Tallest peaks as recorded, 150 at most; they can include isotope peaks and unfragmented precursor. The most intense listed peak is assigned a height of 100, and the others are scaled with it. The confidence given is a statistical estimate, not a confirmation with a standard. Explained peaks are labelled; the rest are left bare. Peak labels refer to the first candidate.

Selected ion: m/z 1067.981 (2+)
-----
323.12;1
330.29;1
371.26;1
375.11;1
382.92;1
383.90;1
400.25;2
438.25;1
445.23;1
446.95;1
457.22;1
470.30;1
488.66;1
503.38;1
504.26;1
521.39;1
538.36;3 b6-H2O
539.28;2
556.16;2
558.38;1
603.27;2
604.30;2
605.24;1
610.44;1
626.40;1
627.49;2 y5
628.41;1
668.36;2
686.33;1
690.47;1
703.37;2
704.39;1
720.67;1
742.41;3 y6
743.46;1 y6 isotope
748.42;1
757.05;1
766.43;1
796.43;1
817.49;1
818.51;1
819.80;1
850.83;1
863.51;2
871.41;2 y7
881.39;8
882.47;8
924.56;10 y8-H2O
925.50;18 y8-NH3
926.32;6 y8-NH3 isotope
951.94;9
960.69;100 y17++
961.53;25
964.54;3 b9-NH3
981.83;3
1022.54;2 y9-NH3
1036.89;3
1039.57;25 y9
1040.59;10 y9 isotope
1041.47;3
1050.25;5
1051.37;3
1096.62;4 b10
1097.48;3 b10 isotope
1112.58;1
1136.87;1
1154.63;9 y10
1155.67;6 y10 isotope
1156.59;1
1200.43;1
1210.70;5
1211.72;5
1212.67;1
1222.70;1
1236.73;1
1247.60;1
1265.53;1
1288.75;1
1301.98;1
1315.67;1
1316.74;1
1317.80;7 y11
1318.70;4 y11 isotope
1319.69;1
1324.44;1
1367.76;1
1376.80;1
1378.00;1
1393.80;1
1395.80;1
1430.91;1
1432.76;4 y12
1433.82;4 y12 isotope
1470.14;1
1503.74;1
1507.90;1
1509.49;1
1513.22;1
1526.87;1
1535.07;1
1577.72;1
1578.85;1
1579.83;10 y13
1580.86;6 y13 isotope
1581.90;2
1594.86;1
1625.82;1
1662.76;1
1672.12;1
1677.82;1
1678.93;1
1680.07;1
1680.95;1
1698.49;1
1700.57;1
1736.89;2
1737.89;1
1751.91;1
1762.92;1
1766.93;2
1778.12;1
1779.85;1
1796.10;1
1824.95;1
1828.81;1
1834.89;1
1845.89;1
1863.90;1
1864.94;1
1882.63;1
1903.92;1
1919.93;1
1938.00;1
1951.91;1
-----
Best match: TNPGSVFDYDPAEDNIQSR[+10.0083]
Chance of being right: 0.99
Modified residues: a heavy SILAC label on R19; Calculated monoisotopic mass: 2133.9479 Da; Bond coverage: 9 of 18; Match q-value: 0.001; Observed mass: 2133.947 Da; Stretches of unproven order: T1-N2, P3-V6, P11-A12, N15-R19

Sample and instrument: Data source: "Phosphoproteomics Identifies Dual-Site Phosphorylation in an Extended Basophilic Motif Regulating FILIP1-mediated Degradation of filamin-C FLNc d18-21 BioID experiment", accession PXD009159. Derived from Mus musculus. The sample was digested using trypsin. MS used: LTQ Orbitrap Elite. Expect fragment mass errors of up to 0.5 m/z.